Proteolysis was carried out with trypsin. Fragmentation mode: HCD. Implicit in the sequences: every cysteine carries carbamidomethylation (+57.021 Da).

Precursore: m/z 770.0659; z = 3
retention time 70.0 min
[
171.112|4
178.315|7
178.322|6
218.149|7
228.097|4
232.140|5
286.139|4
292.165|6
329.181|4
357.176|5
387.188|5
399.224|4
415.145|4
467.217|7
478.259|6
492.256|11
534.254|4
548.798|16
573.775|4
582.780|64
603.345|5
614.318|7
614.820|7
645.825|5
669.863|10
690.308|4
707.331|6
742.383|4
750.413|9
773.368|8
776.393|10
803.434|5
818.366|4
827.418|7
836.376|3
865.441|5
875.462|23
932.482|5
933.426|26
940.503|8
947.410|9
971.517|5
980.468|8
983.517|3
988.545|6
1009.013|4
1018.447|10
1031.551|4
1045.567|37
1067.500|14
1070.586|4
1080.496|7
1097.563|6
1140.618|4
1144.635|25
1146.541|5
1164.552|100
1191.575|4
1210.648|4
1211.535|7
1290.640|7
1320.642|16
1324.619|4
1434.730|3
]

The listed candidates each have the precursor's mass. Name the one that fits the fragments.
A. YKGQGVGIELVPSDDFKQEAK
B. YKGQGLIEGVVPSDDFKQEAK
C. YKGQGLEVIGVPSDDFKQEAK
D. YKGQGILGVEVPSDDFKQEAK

Result: C, YKGQGLEVIGVPSDDFKQEAK. Matched b and y ion counts: 15 for A, 13 for B, 17 for C and 13 for D.

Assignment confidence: very strong
Peak labels: 218.149 [y2 +AK]; 603.345 [y5 +KQE]; 750.413 [y6 +F]; 865.441 [y7 +D]; 980.468 [y8 +D]; 1067.500 [y9 +S]; 534.254 [y9 2+]; 1164.552 [y10 +P]; 582.780 [y10 2+]; 1320.642 [y12 +GV]; 1009.013 [y19 2+]; 292.165 [b2 +YK]; 776.393 [b7]; 875.462 [b8 +V]; 988.545 [b9 +I]; 1045.567 [b10 +G]; 1144.635 [b11 +V]; 329.181 [y3-H2O]; 1146.541 [y10-H2O]; 573.775 [y10-H2O 2+]; 971.517 [b9-NH3]; 171.112 [int GL]; 399.224 [int GLEV]; 415.145 [int PSDD]; 690.308 [int PSDDFK]